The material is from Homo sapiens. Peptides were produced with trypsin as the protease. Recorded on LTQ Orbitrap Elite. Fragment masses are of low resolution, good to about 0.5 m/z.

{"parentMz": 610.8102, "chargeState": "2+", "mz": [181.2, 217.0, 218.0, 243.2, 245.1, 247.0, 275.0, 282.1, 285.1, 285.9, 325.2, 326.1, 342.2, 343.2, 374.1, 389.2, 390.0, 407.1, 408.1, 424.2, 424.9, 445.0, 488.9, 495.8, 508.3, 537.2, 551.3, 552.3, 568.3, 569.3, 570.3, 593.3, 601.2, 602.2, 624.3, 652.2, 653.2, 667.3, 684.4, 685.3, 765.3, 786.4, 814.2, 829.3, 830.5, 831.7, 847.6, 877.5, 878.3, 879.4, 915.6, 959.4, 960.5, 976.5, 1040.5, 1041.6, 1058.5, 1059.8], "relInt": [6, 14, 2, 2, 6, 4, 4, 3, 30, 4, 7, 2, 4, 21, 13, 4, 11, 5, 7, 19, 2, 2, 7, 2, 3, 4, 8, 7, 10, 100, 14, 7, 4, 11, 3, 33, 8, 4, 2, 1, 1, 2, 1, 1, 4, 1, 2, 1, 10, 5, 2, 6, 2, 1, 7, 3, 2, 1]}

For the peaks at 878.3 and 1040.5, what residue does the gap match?
They sit 162.2 apart, and that matches arginine (R) with a heavy SILAC label (residue mass 162.1).

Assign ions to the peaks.
y1+ +R[+6.0201] 181.2
y2+ +R[+6.0201] 343.2
y4+ +PE 569.3
y4++ 285.1
y5+ +D 684.4
y6+ +Y 847.6
y6++ 424.2
y7++ +E 488.9
b2+ +MI 245.1
b3+ +E 374.1
b4+ +Y 537.2
b5+ +D 652.2
b7+ +PE 878.3
b8+ +R[+6.0201] 1040.5
y2-H2O+ 325.2
y4-H2O+ 551.3
y5-NH3+ 667.3
y6-NH3+ 830.5
y7-NH3+ 959.4
a2+ 217.0
a5+ 624.3
y4+ 13C 570.3
b5+ 13C 653.2
y5+ 13C 685.3
y6-NH3+ 13C 831.7
b7+ 13C 879.4
y7-NH3+ 13C 960.5
b8+ 13C 1041.6

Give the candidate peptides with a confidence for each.
MIEYDPER[+6.0201]R[+6.0201] - 0.99

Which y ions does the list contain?
y1, y2, y4, y5, y6 and y7.

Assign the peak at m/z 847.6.
The ion observed at m/z 847.6 is y6+. It represents the last 6 residues (YDPERR), charge 1+.

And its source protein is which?
H/ACA ribonucleoprotein complex subunit DKC1 (DKC1, O60832), residues 204 to 212.

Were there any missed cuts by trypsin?
None present.